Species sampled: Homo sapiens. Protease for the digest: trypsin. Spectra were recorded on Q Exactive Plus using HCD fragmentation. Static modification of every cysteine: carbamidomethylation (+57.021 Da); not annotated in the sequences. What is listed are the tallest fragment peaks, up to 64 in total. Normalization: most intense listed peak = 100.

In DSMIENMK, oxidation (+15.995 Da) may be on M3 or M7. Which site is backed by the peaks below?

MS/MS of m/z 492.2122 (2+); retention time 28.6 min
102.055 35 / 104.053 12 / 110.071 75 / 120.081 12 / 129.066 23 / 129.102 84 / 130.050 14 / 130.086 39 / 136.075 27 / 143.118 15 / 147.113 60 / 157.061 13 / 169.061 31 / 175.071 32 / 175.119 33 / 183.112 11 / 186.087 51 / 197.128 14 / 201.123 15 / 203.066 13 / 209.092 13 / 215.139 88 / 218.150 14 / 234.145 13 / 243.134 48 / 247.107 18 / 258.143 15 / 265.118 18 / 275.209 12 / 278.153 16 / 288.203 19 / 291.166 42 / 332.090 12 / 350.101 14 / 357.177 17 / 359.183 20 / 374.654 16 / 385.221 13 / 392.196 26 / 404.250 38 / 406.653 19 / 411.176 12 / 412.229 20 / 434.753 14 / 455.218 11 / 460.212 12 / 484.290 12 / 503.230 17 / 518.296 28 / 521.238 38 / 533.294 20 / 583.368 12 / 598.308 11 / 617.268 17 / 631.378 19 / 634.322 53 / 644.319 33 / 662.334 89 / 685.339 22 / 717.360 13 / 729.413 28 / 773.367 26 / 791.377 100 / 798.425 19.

Site: M3. Peptide: DSM[Oxidation]IENMK. M3, not M7, is consistent with y3+ at 392.196, y4+ at 521.238 and y5+ at 634.322.

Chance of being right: 99%
Labelled peaks: 147.113 y1+ | 278.153 y2+ | 392.196 y3+ | 521.238 y4+ | 634.322 y5+ | 203.066 b2+ | 350.101 b3+ | 129.102 y1-H2O+ | 130.086 y1-NH3+ | 503.230 y4-H2O+ | 717.360 y6-CH4SO+ | 332.090 b3-H2O+ | 175.071 a2+ | 460.212 precursor-CH4SO++ | 102.055 E immonium | 104.053 M immonium